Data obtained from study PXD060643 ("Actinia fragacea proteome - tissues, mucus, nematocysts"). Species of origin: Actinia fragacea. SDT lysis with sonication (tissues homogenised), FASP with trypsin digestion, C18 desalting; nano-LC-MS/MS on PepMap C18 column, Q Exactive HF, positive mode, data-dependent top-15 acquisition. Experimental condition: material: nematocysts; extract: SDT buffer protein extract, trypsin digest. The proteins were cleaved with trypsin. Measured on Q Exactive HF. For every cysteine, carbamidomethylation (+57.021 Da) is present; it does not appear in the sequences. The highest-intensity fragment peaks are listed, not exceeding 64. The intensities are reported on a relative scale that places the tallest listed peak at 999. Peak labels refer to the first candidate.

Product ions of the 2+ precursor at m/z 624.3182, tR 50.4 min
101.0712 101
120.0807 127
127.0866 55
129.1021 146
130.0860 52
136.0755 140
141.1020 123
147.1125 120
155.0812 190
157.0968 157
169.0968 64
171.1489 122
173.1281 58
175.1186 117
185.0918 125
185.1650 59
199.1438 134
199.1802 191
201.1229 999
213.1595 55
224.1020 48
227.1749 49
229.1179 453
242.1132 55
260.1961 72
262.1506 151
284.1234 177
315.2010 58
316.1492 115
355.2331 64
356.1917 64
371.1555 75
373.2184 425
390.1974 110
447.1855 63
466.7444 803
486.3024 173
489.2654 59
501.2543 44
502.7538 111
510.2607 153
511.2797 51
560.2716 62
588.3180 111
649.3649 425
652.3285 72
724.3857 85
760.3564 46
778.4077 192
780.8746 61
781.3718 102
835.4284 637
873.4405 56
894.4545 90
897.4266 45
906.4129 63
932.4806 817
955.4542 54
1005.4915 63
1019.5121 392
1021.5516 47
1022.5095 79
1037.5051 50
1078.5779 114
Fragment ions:
ion	m/z
y1+ +R	175.1186
y3+ +PT	373.2184
y4+ +L	486.3024
y5+ +Y	649.3649
y6+ +E	778.4077
y7+ +G	835.4284
y8+ +P	932.4806
y8++	466.7444
y9+ +S	1019.5121
y9++	510.2607
b2+ +DI	229.1179
b3+ +S	316.1492
y3-NH3+	356.1917
y9-H2O++	501.2543
a2+	201.1229
PG-CO internal	127.0866
PG internal	155.0812
SP-CO internal	157.0968
SP internal	185.0918
SPG-H2O internal	224.1020
SPG internal	242.1132
PGE internal	284.1234
SPGE internal	371.1555
PGEY internal	447.1855
PGEYL internal	560.2716
immonium Y	136.0755
Potential peptides:
1. DISPGEYLPTR (0.99)
PTMs: none
Molecular formula: C55H86N14O19
Theoretical neutral mass: 1246.6194 Da
Error: +2.0 ppm
Explained intensity: 68%
Cleavages seen: 8 of 10
Observed mass: 1246.622 Da
Order not shown by the fragments: D1-I2, P9-T10
Probable second peptide in the scan: LIQLEYVGEGK [z=2] - y1+ 147.1125, b2+ 227.1749, b3+ 355.2331, y4+ 390.1974, y5+ 489.2654, y6+ 652.3285, y7+ 781.3718, y8+ 894.4545, y9+ 1022.5095